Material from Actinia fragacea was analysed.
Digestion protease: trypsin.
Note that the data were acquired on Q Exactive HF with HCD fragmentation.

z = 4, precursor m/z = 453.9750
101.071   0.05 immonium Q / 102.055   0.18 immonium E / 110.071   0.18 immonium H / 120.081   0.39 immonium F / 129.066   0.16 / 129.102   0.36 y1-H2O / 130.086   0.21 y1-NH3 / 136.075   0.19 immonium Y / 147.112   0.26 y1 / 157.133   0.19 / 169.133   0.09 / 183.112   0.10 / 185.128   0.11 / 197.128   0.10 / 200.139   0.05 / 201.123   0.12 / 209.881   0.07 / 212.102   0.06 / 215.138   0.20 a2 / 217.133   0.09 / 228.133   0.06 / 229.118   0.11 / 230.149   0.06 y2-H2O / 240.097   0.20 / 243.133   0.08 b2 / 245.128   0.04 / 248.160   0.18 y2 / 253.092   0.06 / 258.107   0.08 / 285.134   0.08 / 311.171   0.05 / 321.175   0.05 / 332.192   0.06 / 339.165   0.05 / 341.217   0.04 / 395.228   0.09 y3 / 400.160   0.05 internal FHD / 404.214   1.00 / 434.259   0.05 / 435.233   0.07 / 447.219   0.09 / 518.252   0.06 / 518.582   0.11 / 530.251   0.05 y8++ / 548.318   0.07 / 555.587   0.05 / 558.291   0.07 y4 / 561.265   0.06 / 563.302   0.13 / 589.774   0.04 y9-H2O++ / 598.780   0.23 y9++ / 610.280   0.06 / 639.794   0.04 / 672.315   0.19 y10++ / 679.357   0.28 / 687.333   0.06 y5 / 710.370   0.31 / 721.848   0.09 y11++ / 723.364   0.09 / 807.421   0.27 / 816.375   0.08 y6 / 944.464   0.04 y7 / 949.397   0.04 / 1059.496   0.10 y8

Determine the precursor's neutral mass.
1811.871 Da [(m/z − 1.00728) × 4].

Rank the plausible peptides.
LEQVFHDKEEYFTK (confidence 99%)

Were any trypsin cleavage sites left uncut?
The count is 1, after K8.

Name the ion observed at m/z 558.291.
Peak m/z 558.291 -> y4: the last 4 residues (YFTK), charge 1+.